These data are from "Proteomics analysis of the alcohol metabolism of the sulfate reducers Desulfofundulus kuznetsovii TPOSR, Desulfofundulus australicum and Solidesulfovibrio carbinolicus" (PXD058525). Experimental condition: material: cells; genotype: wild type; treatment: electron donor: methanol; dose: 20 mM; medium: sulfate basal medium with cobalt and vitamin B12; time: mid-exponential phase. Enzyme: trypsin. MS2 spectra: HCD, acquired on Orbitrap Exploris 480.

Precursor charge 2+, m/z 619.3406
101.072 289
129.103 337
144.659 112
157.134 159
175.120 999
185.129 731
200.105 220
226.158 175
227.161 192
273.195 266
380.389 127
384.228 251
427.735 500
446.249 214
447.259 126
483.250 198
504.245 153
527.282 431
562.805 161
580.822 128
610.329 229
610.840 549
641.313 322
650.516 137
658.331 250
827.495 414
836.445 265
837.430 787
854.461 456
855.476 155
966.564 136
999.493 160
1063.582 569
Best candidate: LAAQPVPDRDR
Estimated probability: 0.99
Lower-ranked matches: none
Chemical formula: C52H88N18O17
Precursor mass error: +7.4 ppm
Share of listed intensity explained: 74%
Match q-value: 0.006
Stretches of unproven order: A3-Q4, P5-V6, P7-D8, R9-D10
Identified fragments: 175.120: y1; 837.430: y7-17; 185.129: b2; 1063.582: b10; 610.840: precursor-17^2; 427.735: y7^2; 854.461: y7; 527.282: y9^2; 641.313: y5-17; 101.072: Q immonium; 836.445: y7-18; 384.228: b4; 658.331: y5; 610.329: precursor-18^2; 200.105: int(AQ); 446.249: y3; 483.250: y8-17^2; 562.805: y10^2; 157.134: a2